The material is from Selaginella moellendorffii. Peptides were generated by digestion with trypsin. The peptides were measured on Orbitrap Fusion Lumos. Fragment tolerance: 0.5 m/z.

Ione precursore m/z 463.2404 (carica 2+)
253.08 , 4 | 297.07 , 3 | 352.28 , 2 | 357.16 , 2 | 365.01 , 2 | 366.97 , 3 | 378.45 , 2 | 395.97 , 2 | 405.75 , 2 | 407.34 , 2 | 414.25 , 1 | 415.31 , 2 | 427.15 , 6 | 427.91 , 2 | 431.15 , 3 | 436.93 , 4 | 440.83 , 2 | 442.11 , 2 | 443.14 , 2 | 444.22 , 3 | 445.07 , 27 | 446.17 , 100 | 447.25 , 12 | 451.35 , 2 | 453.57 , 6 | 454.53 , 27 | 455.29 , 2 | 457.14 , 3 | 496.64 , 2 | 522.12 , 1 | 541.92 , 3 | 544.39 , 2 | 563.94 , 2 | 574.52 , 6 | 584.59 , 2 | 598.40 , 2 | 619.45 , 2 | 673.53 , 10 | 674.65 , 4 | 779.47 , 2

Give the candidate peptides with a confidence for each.
1. DHVAEINK (fairly high, 95%)

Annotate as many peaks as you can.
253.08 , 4 b2 | 297.07 , 3 none | 352.28 , 2 b3 | 357.16 , 2 none | 365.01 , 2 none | 366.97 , 3 none | 378.45 , 2 none | 395.97 , 2 none | 405.75 , 2 none | 407.34 , 2 none | 414.25 , 1 none | 415.31 , 2 none | 427.15 , 6 none | 427.91 , 2 none | 431.15 , 3 none | 436.93 , 4 none | 440.83 , 2 none | 442.11 , 2 none | 443.14 , 2 none | 444.22 , 3 none | 445.07 , 27 none | 446.17 , 100 none | 447.25 , 12 none | 451.35 , 2 none | 453.57 , 6 none | 454.53 , 27 precursor-H2O(2+) | 455.29 , 2 none | 457.14 , 3 none | 496.64 , 2 none | 522.12 , 1 none | 541.92 , 3 none | 544.39 , 2 none | 563.94 , 2 none | 574.52 , 6 y5 | 584.59 , 2 none | 598.40 , 2 none | 619.45 , 2 none | 673.53 , 10 y6 | 674.65 , 4 y6 M+1 | 779.47 , 2 b7

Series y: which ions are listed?
y5 and y6.

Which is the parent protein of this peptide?
Glucose-6-phosphate isomerase (SELMODRAFT_89539, D8RBX5), residues 18 to 25 (other genes whose proteins hold it: 1).